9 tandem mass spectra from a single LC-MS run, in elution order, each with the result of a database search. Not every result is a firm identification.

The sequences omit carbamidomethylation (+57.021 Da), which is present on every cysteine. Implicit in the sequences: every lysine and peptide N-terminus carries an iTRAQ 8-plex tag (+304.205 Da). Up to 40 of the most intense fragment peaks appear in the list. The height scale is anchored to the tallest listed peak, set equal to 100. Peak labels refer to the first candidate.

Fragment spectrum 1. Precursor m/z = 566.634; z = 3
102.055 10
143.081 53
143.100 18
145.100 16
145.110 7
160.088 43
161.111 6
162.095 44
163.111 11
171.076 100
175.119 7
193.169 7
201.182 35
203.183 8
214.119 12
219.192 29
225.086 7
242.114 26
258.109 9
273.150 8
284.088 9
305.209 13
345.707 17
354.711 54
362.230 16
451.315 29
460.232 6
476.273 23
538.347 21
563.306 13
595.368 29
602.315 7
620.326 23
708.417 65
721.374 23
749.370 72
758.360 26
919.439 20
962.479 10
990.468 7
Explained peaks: y1 +K (451.315) | y2 +S (538.347) | y3 +G (595.368) | y4 +P[Oxidation] (708.417) | y4^2 (354.711) | b1 +G (362.230) | b2 +N (476.273) | b3 +S (563.306) | b4 +G (620.326) | b5 +E (749.370) | b7 +P[Oxidation]G (919.439) | b8 +A (990.468) | y4-H2O^2 (345.707) | b4-H2O (602.315) | a5 (721.374) | a8 (962.479) | int. P[Oxidation]G-CO (143.081) | int. P[Oxidation]G (171.076) | int. P[Oxidation]GA (242.114) | int. P[Oxidation]GS (258.109) | imm E (102.055) | cleaved tag (305.209)
Assignment: GNSGEP[Oxidation]GAP[Oxidation]GSK, fair
Neutral mass: 1696.880 Da

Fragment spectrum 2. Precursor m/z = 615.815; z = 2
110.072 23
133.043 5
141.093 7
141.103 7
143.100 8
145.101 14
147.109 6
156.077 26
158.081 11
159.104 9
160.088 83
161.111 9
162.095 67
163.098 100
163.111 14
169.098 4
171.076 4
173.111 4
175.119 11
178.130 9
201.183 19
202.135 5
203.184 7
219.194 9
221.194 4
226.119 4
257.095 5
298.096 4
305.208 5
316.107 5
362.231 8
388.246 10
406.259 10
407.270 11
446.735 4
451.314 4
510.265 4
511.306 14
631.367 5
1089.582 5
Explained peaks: y1 +H (156.077) | y2 +C (316.107) | b1 +T (406.259) | b4 +PGA (631.367) | y2-H2O (298.096) | imm H (110.072) | imm C(cam) (133.043)
Assignment: TPGAVNACH, fair
Neutral mass: 1229.615 Da

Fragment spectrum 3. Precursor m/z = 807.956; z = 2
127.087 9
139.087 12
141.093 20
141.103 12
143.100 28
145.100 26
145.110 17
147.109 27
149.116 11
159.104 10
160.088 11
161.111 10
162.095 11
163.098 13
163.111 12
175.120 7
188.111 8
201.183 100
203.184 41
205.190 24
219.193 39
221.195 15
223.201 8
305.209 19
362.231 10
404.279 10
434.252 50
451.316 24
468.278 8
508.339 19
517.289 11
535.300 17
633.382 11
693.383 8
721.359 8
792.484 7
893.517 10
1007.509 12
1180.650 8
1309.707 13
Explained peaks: y1 +K (451.316) | y2 +G (508.339) | y5 +ANV (792.484) | y8 +TWT (1180.650) | b1 +E (434.252) | b2 +T (535.300) | b6 (1007.509) | b2-H2O (517.289) | a3 (693.383) | cleaved tag (305.209)
Assignment: ETWTANVGK selected as M+1, firm
Chemical formula: C58[13C]14H116N18[15N]2O21 | Explained intensity: 24% | Bond coverage: 6 of 8 | Source protein: Prothrombin (F2, P00734) | Residues: 509-517 | Neutral mass: 1613.897 Da (M+1 peak)

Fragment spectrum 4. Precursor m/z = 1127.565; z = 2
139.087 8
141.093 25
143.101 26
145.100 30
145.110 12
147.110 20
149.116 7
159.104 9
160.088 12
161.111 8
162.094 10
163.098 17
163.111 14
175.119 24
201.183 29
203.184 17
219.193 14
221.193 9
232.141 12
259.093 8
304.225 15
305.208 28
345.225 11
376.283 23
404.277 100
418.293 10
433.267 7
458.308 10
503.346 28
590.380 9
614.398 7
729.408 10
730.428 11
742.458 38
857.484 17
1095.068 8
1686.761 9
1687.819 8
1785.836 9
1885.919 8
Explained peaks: y1 +R (175.119) | y2 +G (232.141) | y3 +L (345.225) | y4 +L (458.308) | y6 +GV (614.398) | y7 +Q (742.458) | y8 +D (857.484) | b1 +V (404.277) | b2 +V (503.346) | b3 +S (590.380) | a1 (376.283) | p-CH4SO^2 (1095.068)
Assignment: VVSGM[Oxidation]VNCNDDQGVLLGR selected as M+1, good
Chemical formula: C85[13C]7H157N28[15N]O32S2 | Explained intensity: 42% | Bond coverage: 10 of 17 | Source protein: Protein-glutamine gamma-glutamyltransferase 2 (TGM2, P21980) | Residues: 223-240 | Neutral mass: 2253.115 Da (M+1 peak)

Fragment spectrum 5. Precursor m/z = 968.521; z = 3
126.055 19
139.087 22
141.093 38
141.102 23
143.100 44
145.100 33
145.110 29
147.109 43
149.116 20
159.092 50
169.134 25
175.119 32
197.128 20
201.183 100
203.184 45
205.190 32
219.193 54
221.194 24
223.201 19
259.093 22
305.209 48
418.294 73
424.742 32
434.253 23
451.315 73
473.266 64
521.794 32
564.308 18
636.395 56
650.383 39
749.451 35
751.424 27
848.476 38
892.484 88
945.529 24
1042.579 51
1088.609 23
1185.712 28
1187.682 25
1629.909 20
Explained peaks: y1 +K (451.315) | y3 +GQ (636.395) | y4 +N[Deamidated] (751.424) | y5 +P (848.476) | y5^2 (424.742) | y6 +P (945.529) | y6^2 (473.266) | y7 +P (1042.579) | y7^2 (521.794) | b2 +MQ (564.308) | b5 +SLQ (892.484) | b7 +PV (1088.609) | b8 +V (1187.682) | imm W (159.092)
Assignment: MQSLQPVVSCGWLAPPPN[Deamidated]GQK, firm
Chemical formula: C115[13C]14H207N33[15N]2O36S2 | Explained intensity: 40% | Bond coverage: 10 of 20 | Source protein: Sushi domain-containing protein 2 (SUSD2, Q9UGT4) | Residues: 716-736 | Neutral mass: 2902.541 Da

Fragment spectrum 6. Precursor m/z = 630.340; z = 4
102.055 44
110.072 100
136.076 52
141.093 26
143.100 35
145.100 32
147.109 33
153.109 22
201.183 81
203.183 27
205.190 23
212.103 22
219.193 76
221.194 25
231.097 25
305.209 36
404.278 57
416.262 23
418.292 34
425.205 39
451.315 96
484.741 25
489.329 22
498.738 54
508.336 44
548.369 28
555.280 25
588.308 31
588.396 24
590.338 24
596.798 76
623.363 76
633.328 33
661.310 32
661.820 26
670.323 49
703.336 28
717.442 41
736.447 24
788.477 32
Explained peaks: y1 +K (451.315) | y2 +G (508.336) | y3 +N[Deamidated] (623.363) | y4 +L (736.447) | b4^2 (425.205) | b5^2 +F (498.738) | b6^2 +L (555.280) | b8^2 +TE (670.323) | b7-H2O^2 (596.798) | int. TE (231.097) | imm E (102.055) | imm H (110.072) | imm Y (136.076) | cleaved tag (305.209)
Assignment: EHYDFLTELTEVLN[Deamidated]GK selected as M+1, fair
Neutral mass: 2517.331 Da (M+1 peak)

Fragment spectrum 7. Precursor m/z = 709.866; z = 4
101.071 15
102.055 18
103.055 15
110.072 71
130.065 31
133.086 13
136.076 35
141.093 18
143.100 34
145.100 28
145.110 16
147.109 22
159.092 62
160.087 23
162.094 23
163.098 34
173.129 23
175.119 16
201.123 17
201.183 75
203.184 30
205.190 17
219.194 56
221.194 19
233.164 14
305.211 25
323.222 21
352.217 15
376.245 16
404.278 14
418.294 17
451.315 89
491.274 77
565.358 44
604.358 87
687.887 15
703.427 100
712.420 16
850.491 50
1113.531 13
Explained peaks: y1 +K (451.315) | y2 +N (565.358) | y3 +F (712.420) | y7 (1113.531) | b1 +A (376.245) | b2 +D (491.274) | b3 +I (604.358) | b4 +V (703.427) | b5 +F (850.491) | int. SI-CO (173.129) | int. SI (201.123) | imm W (159.092) | cleaved tag (305.211)
Assignment: ADIVFLTDASWSIGDDNFNK, good
Chemical formula: C114[13C]14H194N30[15N]2O40 | Explained intensity: 47% | Bond coverage: 9 of 19 | Source protein: Collagen alpha-1(XII) chain (COL12A1, Q99715) | Residues: 2322-2341 | Neutral mass: 2835.435 Da

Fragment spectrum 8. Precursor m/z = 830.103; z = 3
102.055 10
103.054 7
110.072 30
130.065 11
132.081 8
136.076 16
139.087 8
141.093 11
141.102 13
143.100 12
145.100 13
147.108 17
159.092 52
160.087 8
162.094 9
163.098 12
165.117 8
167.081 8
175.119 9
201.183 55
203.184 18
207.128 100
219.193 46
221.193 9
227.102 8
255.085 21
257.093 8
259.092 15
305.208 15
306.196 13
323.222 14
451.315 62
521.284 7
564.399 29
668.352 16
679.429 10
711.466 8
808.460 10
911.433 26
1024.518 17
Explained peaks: y1 +K (451.315) | y2 +L (564.399) | y3 +D (679.429) | y4 +E (808.460) | b2 +SE (521.284) | b3 +F (668.352) | imm E (102.055) | imm W (159.092) | cleaved tag (305.208)
Assignment: SEFPESWLWNVEDLK selected as M+1, fair
Neutral mass: 2487.287 Da (M+1 peak)

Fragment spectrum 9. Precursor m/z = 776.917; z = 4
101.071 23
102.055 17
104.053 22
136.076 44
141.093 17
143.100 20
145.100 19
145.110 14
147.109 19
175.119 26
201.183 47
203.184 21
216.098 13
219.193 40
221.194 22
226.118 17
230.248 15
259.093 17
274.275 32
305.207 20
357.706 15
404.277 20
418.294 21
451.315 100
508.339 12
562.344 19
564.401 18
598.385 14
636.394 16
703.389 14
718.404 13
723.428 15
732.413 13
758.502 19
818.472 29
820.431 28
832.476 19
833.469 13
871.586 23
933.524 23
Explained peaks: y1 +K (451.315) | y4 +GGA (636.394) | y5 +S (723.428) | b3 +SAV (562.344) | y6-H2O (833.469) | b5-H2O (732.413) | imm Q (101.071) | imm E (102.055)
Assignment: SAVTSLLDGLNQAFEEVSSQSGGAK selected as M+1, tentative
Neutral mass: 3103.639 Da (M+1 peak)

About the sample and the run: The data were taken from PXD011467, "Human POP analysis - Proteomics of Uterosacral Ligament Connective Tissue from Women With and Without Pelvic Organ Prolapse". Biological source: Homo sapiens. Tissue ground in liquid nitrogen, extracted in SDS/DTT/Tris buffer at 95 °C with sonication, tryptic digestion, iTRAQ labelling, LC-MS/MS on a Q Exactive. Experimental condition: material: uterosacral ligament connective tissue. Peptides were generated by digestion with trypsin. The experiment used Q Exactive as its mass spectrometer.